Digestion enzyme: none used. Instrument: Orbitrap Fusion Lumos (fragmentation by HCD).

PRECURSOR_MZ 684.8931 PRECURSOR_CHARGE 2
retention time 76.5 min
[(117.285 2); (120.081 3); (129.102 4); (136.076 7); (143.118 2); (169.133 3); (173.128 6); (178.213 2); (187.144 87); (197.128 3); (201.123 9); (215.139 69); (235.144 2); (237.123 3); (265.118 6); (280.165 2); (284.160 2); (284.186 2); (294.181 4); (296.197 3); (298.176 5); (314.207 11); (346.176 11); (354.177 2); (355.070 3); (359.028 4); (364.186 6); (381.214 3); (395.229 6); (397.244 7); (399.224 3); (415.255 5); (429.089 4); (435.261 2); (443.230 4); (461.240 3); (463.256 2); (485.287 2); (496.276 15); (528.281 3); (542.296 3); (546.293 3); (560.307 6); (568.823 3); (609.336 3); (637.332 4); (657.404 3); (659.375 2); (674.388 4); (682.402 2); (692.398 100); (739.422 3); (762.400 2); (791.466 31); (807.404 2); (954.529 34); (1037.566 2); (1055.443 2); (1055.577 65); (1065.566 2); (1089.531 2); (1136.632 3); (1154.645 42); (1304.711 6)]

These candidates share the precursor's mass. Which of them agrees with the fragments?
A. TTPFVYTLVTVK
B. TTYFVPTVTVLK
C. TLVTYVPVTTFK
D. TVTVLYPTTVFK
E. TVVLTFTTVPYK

The answer is C.

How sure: 0.99
Assignments: 294.18 -> y2; 395.23 -> y3; 496.28 -> y4; 692.40 -> y6; 791.47 -> y7; 954.53 -> y8; 1055.58 -> y9; 1154.65 -> y10; 215.14 -> b2; 314.21 -> b3; 415.26 -> b4; 129.10 -> y1-H2O; 674.39 -> y6-H2O; 1037.57 -> y9-H2O; 1136.63 -> y10-H2O; 568.82 -> y10-H2O^2+; 197.13 -> b2-H2O; 296.20 -> b3-H2O; 397.24 -> b4-H2O; 560.31 -> b5-H2O; 659.38 -> b6-H2O; 187.14 -> a2; 173.13 -> internal VT-CO; 201.12 -> internal VT; 237.12 -> internal TY-CO; 265.12 -> internal TY; 280.17 -> internal PVT-H2O; 298.18 -> internal PVT; 346.18 -> internal VTY-H2O; 364.19 -> internal VTY; 399.22 -> internal PVTT; 461.24 -> internal TYVP; 463.26 -> internal VTYV; 546.29 -> internal PVTTF; 120.08 -> imm(F); 136.08 -> imm(Y)